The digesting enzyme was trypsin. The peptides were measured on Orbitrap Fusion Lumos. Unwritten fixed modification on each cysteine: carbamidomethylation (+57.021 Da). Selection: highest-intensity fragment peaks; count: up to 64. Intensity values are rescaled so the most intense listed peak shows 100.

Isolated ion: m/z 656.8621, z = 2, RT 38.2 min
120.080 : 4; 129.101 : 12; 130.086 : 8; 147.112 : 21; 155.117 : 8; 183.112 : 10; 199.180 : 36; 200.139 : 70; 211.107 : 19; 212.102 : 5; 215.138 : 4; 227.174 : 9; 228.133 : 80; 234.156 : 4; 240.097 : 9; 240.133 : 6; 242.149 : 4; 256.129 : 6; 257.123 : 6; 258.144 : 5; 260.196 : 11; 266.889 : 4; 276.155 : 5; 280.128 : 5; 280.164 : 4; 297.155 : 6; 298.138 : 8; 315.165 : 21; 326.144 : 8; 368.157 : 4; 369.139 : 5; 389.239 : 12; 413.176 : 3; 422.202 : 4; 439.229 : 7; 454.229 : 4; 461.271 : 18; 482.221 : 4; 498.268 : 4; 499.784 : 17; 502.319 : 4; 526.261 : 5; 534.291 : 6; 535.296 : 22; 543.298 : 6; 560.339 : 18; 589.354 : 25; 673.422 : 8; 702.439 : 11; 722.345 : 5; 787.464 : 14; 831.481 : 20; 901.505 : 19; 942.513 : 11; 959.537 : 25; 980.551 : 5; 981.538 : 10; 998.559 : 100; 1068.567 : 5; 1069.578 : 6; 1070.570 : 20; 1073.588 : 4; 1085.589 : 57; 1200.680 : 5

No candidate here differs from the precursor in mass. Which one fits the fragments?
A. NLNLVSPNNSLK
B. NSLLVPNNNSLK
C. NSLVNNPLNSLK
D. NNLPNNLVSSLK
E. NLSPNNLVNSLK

E fits best.

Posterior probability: 0.99
Identified fragments:
- 129.101: y1-H2O
- 130.086: y1-NH3
- 147.112: y1
- 200.139: a2
- 211.107: b2-NH3
- 212.102: internal-PN
- 228.133: b2
- 260.196: y2
- 297.155: b3-H2O
- 298.138: b3-NH3
- 315.165: b3
- 326.144: internal-PNN
- 413.176: internal-SPNN
- 439.229: internal-PNNL
- 461.271: y4
- 498.268: a5
- 499.784: y9 2+
- 526.261: b5
- 534.291: y10-H2O 2+
- 543.298: y10 2+
- 560.339: y5
- 673.422: y6
- 787.464: y7
- 901.505: y8
- 980.551: y9-H2O
- 981.538: y9-NH3
- 998.559: y9
- 1068.567: y10-NH3
- 1069.578: y10-NH3 iso1
- 1085.589: y10
Apparently also in the isolation window: IIQQEISLIEK/2 at m/z 657.39, with b2 227.174, y2 276.155, y3 389.239, y4 502.319, y5 589.354, y6 702.439, y7 831.481, y8 959.537, y10 1200.680